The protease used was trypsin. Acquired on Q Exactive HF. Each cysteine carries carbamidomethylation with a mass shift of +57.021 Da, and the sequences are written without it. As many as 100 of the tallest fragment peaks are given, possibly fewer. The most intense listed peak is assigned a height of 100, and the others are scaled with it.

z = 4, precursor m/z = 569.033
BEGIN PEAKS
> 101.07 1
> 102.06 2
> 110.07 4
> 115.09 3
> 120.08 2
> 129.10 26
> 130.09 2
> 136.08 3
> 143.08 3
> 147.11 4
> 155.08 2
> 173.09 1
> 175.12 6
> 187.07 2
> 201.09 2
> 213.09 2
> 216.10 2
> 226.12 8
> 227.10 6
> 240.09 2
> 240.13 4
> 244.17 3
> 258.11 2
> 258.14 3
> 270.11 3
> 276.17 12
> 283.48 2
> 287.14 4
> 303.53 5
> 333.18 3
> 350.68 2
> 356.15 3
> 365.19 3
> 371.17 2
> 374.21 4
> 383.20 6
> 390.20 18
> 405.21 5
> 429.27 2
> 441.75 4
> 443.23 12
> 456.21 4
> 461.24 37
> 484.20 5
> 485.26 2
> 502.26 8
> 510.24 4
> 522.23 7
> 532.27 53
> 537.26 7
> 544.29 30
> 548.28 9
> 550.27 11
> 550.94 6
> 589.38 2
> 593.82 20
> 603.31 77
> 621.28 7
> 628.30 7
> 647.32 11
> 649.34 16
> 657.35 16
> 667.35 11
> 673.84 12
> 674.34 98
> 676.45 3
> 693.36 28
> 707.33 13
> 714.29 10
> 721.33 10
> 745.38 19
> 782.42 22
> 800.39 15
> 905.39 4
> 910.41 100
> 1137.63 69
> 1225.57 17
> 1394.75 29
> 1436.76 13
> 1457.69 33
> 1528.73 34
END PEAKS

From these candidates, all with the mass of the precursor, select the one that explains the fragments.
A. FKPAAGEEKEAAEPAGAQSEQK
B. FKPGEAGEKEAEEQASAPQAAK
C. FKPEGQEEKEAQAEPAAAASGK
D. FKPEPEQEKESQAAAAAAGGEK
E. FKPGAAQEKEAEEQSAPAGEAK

FKPEPEQEKESQAAAAAAGGEK, choice D. In terms of matched b and y ions, the counts are 2 for A, 3 for B, 4 for C, 14 for D and 2 for E.

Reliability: 0.99
Annotated peaks: 101.07 (immonium Q), 102.06 (immonium E), 115.09 (int AA-CO), 120.08 (immonium F), 129.10 (y1-H2O+), 130.09 (y1-NH3+), 143.08 (int AA), 147.11 (y1+), 187.07 (int GE), 216.10 (int SQ), 227.10 (int PE), 258.11 (int EQ), 258.14 (y2-H2O+), 276.17 (b2+), 287.14 (int SQA), 333.18 (y3+), 356.15 (int EPE), 390.20 (y4+), 443.23 (y5-H2O+), 461.24 (y5+), 502.26 (b4+), 510.24 (b13+++), 532.27 (y6+), 548.28 (b9-H2O++), 603.31 (y7+), 674.34 (y8+), 745.38 (y9+), 800.39 (b14++), 1225.57 (b10-NH3+), 1457.69 (b12+), 1528.73 (b13+)